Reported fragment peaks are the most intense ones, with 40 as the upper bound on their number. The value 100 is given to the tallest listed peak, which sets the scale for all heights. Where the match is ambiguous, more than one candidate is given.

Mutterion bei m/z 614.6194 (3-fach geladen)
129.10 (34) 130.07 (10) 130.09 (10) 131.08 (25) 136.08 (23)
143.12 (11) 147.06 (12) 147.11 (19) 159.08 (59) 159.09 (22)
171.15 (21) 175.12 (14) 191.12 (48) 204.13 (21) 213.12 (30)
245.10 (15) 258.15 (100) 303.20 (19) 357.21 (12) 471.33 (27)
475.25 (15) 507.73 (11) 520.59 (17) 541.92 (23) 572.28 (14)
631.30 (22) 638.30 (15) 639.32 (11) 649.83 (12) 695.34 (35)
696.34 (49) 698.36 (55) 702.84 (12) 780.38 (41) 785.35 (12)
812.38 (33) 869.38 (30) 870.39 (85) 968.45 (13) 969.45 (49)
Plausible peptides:
* AFPM[Oxidation]RPGHFFTSC[Propionamide]EK: very low, 20%
* AFPMRP[Oxidation]GHFFTSC[Propionamide]EK: very low, 15%
Annotated peaks for the leading candidate:
129.10 (34)(y1-H2O) 130.07 (10)(y2-NH3(2+)) 130.09 (10)(y1-NH3) 131.08 (25)(?) 136.08 (23)(?)
143.12 (11)(?) 147.06 (12)(?) 147.11 (19)(y1) 159.08 (59)(?) 159.09 (22)(?)
171.15 (21)(?) 175.12 (14)(?) 191.12 (48)(a2) 204.13 (21)(?) 213.12 (30)(?)
245.10 (15)(?) 258.15 (100)(y2-H2O) 303.20 (19)(?) 357.21 (12)(?) 471.33 (27)(?)
475.25 (15)(?) 507.73 (11)(?) 520.59 (17)(?) 541.92 (23)(y13(3+)) 572.28 (14)(?)
631.30 (22)(?) 638.30 (15)(?) 639.32 (11)(?) 649.83 (12)(?) 695.34 (35)(?)
696.34 (49)(?) 698.36 (55)(?) 702.84 (12)(?) 780.38 (41)(y13-CH4SO(2+)) 785.35 (12)(y6)
812.38 (33)(y13(2+)) 869.38 (30)(?) 870.39 (85)(?) 968.45 (13)(?) 969.45 (49)(?)

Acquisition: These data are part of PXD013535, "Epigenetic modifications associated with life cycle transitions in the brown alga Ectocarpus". Sampled organism(s): Ectocarpus siliculosus. The proteins had been digested by trypsin. Fragment spectra were generated by HCD and measured on Q Exactive HF-X.